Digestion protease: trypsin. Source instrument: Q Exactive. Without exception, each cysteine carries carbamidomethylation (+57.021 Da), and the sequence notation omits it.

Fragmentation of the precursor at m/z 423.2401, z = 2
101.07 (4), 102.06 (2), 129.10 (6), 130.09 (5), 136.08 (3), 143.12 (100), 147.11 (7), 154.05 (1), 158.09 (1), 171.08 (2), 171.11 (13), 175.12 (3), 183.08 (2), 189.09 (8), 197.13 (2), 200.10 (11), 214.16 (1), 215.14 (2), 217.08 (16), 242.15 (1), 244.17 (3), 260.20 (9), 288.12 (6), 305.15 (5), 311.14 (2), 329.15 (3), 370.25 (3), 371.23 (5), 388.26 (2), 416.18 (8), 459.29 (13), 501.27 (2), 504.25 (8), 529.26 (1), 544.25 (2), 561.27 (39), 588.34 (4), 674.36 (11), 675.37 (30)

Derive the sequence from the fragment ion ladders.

Taking the precursor at m/z 423.2401 with its charge of 2+, we get a neutral mass of 844.466 Da.

The y series goes from the C-terminus, and its starting value is water plus a proton (19.018):
y1 147.11: +128.09 = K
y2 260.20: +113.09 = L/I
y3 388.26: +128.06 = Q
y4 459.29: +71.03 = A
y5 588.34: +129.05 = E
y6 675.37: +87.03 = S
The gap from the last y ion to the whole peptide (MH+) is 170.10, which corresponds to perhaps A + V, or G + L/I (order unknown)

Together the steps give [170.10]SEAQLK, with each open stretch written as its mass. L is written for L/I.

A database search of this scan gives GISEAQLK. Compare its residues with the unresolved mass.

- GI: calculated 170.106, observed 170.10
The peptide's calculated mass is 844.465 Da.

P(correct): 99%
What each peak is: 143.12 a2, 675.37 y6, 217.08 int SE, 459.29 y4, 171.11 b2, 200.10 int AQ, 260.20 y2, 416.18 int SEAQ, 189.09 int SE-CO, 147.11 y1, 129.10 y1-H2O, 288.12 int SEA, 371.23 y3-NH3, 130.09 y1-NH3, 588.34 y5, 101.07 imm(Q), 370.25 y3-H2O, 329.15 int EAQ, 388.26 y3, 311.14 int EAQ-H2O, 102.06 imm(E), 214.16 int QL-CO, 242.15 int QL